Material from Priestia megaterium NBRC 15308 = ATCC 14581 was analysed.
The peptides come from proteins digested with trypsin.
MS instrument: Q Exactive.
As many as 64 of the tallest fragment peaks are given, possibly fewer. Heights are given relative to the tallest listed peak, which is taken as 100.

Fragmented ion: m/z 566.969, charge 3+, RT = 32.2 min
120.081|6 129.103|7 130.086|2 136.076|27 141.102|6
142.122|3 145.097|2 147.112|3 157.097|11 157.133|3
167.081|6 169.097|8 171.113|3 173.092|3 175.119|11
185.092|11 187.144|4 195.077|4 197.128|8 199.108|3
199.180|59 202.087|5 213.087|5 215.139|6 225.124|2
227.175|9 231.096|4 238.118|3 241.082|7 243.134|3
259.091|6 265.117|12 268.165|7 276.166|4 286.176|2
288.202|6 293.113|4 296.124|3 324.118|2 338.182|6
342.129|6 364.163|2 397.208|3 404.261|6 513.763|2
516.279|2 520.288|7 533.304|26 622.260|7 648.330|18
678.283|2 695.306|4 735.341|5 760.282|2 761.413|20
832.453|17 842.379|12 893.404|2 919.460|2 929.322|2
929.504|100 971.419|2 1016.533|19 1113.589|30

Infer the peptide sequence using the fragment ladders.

Precursor record: m/z 566.969 | charge 3+ | neutral mass 1697.885 Da.

y series, C-terminal end first, starting from the mass of water plus a proton (19.018):
y1 175.119: +156.101 = R
y2 276.166: +101.047 = T
y3 404.261: +128.095 = K
y4 533.304: +129.043 = E
y5 648.330: +115.026 = D
y6 761.413: +113.083 = L/I
y7 832.453: +71.040 = A
y8 929.504: +97.051 = P
y9 1016.533: +87.029 = S
y10 1113.589: +97.056 = P
Intact peptide (MH+) less the final y ion: 585.30 = an unassigned stretch

Reading, N- to C-terminus: [gap 585.30]PSPALDEKTR (unresolved stretches are given as masses). Each L may be isoleucine.

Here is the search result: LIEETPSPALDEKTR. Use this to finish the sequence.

585.30 = LIEET (calculated 585.301)
Total: 1697.884 Da calculated, 1697.885 Da from the precursor.

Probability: 99%
Labelled peaks:
m/z 141.102: int. PA-CO
m/z 157.097: int. PS-CO
m/z 167.081: int. PS-H2O
m/z 169.097: int. PA
m/z 171.113: int. TP-CO
m/z 175.119: y1
m/z 185.092: int. PS
m/z 199.108: int. TP
m/z 199.180: a2
m/z 213.087: int. ET-H2O
m/z 215.139: int. IE-CO
m/z 225.124: int. IE-H2O
m/z 227.175: b2
m/z 231.096: int. ET
m/z 241.082: int. EE-H2O
m/z 243.134: int. IE
m/z 259.091: int. EE
m/z 276.166: y2
m/z 397.208: int. PALD
m/z 404.261: y3
m/z 516.279: y4-NH3
m/z 533.304: y4
m/z 648.330: y5
m/z 761.413: y6
m/z 832.453: y7
m/z 929.504: y8
m/z 1016.533: y9
m/z 1113.589: y10